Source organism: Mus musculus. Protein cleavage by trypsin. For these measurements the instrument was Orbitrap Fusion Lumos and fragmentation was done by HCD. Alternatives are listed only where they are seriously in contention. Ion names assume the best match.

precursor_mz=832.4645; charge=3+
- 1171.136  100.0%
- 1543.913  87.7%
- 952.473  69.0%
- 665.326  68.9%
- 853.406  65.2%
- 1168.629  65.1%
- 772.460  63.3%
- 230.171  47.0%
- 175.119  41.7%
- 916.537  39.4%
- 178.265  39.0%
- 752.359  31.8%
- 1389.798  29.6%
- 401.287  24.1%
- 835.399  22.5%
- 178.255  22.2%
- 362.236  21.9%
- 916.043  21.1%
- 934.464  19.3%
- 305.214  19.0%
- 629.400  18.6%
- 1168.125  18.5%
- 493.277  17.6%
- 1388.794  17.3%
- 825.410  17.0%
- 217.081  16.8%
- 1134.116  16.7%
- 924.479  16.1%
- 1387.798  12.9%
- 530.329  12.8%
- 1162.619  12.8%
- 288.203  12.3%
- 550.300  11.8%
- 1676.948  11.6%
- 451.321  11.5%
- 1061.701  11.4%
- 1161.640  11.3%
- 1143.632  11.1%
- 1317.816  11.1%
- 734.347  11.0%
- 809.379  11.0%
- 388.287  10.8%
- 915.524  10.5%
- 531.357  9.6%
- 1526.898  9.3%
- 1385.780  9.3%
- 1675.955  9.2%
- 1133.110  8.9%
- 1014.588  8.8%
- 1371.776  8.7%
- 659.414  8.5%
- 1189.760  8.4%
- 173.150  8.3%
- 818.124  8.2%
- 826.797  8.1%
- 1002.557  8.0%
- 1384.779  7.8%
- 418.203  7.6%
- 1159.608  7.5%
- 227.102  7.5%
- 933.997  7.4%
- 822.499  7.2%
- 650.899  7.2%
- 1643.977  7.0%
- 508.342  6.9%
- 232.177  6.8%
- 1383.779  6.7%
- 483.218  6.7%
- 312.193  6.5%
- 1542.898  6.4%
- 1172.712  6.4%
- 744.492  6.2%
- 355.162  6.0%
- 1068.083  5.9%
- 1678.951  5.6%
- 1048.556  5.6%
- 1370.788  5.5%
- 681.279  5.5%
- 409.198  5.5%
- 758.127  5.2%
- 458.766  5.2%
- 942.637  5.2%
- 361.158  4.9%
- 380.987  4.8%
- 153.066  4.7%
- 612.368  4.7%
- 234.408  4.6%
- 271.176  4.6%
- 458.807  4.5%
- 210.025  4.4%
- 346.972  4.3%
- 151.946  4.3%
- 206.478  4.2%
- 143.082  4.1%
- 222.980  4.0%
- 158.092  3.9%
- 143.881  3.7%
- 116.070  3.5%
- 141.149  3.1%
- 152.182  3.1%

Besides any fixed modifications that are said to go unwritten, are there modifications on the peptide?
Yes, list a TMTpro tag on the N-terminus and a TMTpro tag on K12.

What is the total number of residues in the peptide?
Its length is 17 residues.

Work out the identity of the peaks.
mz,ion
158.09,y1-NH3
175.12,y1
227.10,int. PE
271.18,y2-NH3
288.20,y2
305.21,cleaved tag
355.16,int. PEQ
362.24,b1
401.29,y3
483.22,int. PEQQ
493.28,b2
530.33,y4
531.36,y6++
550.30,b3
612.37,y5-NH3
629.40,y5
650.90,y8-NH3++
659.41,y8++
665.33,b4
734.35,b5-H2O
752.36,b5
772.46,y10++
825.41,a6
826.80,parent-NH3+++
835.40,b6-H2O
853.41,b6
915.52,int. PEQQK(+304.21)
916.04,y13++
916.54,y13++ isotope
924.48,a7
934.00,b12++
934.46,b7-H2O
952.47,b7
1014.59,int. PEQQK(+304.21)V
1061.70,y6
1189.76,y7
1317.82,y8
1526.90,y10-NH3
1543.91,y10

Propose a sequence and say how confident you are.
(+304.21)-GMGDSTVPEQQK(+304.21)VELLR 0.99

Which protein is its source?
Carnitine O-acetyltransferase (Crat, P47934), residues 481 to 497.

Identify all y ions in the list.
y1, y2, y3, y4, y5, y6, y7, y8, y10 and y13.